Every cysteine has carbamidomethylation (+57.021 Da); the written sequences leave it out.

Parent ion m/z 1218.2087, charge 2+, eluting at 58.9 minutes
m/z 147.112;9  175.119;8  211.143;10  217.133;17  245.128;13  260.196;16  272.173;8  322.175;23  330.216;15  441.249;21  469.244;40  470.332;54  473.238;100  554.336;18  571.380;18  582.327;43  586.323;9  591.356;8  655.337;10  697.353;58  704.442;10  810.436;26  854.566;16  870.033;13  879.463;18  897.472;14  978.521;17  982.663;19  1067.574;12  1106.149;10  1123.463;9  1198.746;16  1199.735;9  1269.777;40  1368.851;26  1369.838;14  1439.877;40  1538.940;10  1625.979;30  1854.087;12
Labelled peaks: {"147.112": "y1+ +K", "260.196": "y2+ +I", "470.332": "y4+ +PI", "571.380": "y5+ +T", "854.566": "y8+ +GLL", "982.663": "y9+ +K", "1198.746": "y11+ +TD", "1269.777": "y12+ +A", "1368.851": "y13+ +V", "1439.877": "y14+ +A", "1538.940": "y15+ +V", "1625.979": "y16+ +S", "870.033": "y17++ +I", "1854.087": "y18+ +D", "1106.149": "y21++ +PFI", "322.175": "b3+ +[-17.0265]-QLP", "469.244": "b4+ +F", "582.327": "b5+ +I", "697.353": "b6+ +D", "810.436": "b7+ +I", "897.472": "b8+ +S", "1067.574": "b10+ +VA", "591.356": "y11-NH3++", "879.463": "b8-H2O+", "978.521": "b9-H2O+", "441.249": "a4+", "554.336": "a5+", "211.143": "int LP", "217.133": "int PF-CO", "245.128": "int PF", "473.238": "int PFID", "586.323": "int PFIDI"}
Putative peptide: [-17.0265]-QLPFIDISVAVATDKGLLTPIIK (99%)
Modifications: cyclisation to pyroglutamate on the N-terminus
Calculated monoisotopic mass: 2434.4087 Da
Error: -2.4 ppm
Explained intensity: 90%
Backbone bonds with an ion: 17 of 22
From protein: Pyruvate dehydrogenase protein X component, mitochondrial (PDHX, O00330)
Position in protein: 357-379

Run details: Taxon: Homo sapiens. Proteins were proteolysed with trypsin. How were the ions fragmented? By HCD.